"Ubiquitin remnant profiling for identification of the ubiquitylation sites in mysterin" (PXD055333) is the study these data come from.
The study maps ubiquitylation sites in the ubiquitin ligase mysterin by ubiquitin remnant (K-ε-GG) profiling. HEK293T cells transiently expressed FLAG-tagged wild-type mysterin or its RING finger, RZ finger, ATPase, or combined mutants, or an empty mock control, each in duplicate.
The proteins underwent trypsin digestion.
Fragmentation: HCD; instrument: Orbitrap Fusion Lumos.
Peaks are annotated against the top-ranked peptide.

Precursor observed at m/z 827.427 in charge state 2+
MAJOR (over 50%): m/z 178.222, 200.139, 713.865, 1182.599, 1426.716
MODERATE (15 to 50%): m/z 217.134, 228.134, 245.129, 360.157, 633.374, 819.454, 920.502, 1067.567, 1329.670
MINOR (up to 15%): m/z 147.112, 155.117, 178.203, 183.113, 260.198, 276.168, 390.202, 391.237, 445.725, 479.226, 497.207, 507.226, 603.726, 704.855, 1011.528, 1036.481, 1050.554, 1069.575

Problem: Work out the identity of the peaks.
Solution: y1 (147.11); y2 (260.20); y3 (391.24); y4 (633.37); y5 (819.45); y6 (920.50); y7 (1067.57); y8 (1182.60); y9 (1329.67); y10 (1426.72); y10 2+ (713.87); b2 (228.13); y10-H2O 2+ (704.86); a2 (200.14); internal-PF-CO (217.13); internal-PF (245.13); internal-PFD (360.16); internal-PFDF (507.23)

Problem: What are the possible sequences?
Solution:
1. NLPFDFTWK(gg)MLK [very strong, 99%]